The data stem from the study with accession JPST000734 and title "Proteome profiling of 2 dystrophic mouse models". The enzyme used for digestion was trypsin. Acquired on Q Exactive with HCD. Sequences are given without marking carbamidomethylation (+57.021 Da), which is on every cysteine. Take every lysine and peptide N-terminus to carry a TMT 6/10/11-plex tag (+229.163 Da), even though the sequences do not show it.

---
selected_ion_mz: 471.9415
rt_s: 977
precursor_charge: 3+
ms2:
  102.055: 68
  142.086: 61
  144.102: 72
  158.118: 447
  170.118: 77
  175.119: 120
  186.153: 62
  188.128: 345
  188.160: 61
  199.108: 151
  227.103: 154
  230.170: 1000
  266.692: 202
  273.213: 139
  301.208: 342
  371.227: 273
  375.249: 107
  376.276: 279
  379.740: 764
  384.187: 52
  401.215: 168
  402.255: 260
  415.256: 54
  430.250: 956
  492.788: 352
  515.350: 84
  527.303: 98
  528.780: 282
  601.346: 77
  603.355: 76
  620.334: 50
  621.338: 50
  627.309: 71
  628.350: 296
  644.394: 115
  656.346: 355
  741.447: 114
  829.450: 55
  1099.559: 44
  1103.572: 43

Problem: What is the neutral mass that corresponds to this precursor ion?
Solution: 1412.803 Da, which is the difference m/z − 1.00728 multiplied by 3.

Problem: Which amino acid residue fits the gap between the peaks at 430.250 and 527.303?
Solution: The residue mass of proline (P) is 97.053, which matches the gap of 97.053.

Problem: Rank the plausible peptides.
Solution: AEPEPERK
Assignment confidence: 0.99

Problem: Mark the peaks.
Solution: y1 (376.28), y2^2+ (266.69), y4^2+ (379.74), y6^2+ (492.79), b1 (301.21), b2 (430.25), b3 (527.30), b4 (656.35), y2-NH3 (515.35), y3-NH3 (644.39), y4-NH3 (741.45), y4-NH3^2+ (371.23), a1 (273.21), a2 (402.26), a4 (628.35), EP-CO internal (199.11), EP internal (227.10), immonium E (102.06), whole tag (230.17)

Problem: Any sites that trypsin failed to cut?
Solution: After R7; 1 in total.

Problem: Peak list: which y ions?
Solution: y1, y2, y4 and y6.

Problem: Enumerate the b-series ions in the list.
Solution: b1, b2, b3 and b4.

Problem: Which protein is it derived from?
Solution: Titin (Ttn, A2ASS6), residues 1658 to 1665.